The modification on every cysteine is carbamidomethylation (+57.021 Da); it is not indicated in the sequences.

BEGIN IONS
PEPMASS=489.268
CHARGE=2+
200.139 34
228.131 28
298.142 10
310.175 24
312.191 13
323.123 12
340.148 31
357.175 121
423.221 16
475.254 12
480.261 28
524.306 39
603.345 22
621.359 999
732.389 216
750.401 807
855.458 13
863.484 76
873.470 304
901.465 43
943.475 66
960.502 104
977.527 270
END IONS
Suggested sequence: NLEPK(hib)YK, highly likely, 90%
Modifications: hydroxyisobutyrylation on K5
Calculated monoisotopic mass: 976.5229 Da
Intensity explained: 83%
Bonds covered: 5 of 6
Protein: Protein disulfide-isomerase A3 (Pdia3, P27773)
Protein positions: 411-417
Observed mass: 976.521 Da
Order not shown by the fragments: Y6-K7
Peak labels:
- 200.14: a2
- 228.13: b2
- 310.18: y2
- 312.19: PK(hib) internal
- 340.15: b3-NH3
- 357.18: b3
- 475.25: PK(hib)Y internal
- 480.26: parent-H2O 2+
- 524.31: y3
- 603.35: y4-H2O
- 621.36: y4
- 732.39: y5-H2O
- 750.40: y5
- 863.48: y6
- 977.53: parent

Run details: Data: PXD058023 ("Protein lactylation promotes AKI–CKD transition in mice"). The sample under study is from Mus musculus. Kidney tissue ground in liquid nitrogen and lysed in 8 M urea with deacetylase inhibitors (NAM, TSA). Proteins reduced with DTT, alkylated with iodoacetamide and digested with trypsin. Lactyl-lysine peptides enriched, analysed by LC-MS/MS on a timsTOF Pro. Enzyme used for proteolysis: trypsin. Measurements were performed with timsTOF Pro as the instrument. Note that fragments of known charge are reported as if singly charged.